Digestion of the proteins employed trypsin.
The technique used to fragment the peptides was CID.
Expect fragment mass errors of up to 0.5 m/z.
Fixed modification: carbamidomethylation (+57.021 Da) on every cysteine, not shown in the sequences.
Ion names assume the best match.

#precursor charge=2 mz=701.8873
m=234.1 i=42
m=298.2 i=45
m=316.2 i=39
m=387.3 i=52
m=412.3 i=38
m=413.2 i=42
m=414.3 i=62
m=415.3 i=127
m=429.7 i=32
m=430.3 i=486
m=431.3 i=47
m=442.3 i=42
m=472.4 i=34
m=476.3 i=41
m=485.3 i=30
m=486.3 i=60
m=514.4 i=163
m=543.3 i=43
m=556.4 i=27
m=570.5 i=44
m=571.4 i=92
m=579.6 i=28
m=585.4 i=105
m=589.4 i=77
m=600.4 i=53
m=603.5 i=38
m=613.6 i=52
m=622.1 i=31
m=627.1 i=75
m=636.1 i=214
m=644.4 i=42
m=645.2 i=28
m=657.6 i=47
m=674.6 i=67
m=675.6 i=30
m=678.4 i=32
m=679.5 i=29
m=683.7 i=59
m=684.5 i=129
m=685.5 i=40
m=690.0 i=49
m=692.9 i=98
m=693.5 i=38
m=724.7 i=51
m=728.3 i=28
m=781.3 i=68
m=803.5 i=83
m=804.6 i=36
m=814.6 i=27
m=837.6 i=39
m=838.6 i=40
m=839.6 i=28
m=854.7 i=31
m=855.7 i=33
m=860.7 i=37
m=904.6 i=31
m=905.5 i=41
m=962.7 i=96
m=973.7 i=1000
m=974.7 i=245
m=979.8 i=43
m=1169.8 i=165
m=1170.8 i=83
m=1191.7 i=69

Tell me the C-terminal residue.
Residue: asparagine (N).

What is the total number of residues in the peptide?
The peptide is 13 residues long.

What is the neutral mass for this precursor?
The expression (m/z − 1.00728) × 2 evaluates to 1401.760 Da.

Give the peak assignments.
234.1 y2, 430.3 y4, 543.3 y5, 600.4 y6, 814.6 y8, 442.3 b4, 589.4 b5, 803.5 b7, 973.7 b9, 1169.8 b11, 585.4 b11^2+, 636.1 b12^2+, 316.2 y3-NH3, 412.3 y4-H2O, 413.2 y4-NH3, 571.4 b5-H2O, 414.3 a4, 684.5 b6-H2O or y7-NH3, 692.9 parent-H2O^2+, 431.3 y4 M+1, 804.6 b7 M+1, 974.7 b9 M+1, 1170.8 b11 M+1

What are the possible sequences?
1. RGVEFLTGLPVTN: 99%

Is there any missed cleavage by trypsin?
1; cleavage was missed after R1.

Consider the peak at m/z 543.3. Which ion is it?
The identity of the m/z 543.3 peak is y5: the last 5 residues (LPVTN), charge 1+.

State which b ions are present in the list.
b4, b5, b7, b9, b11 and b12.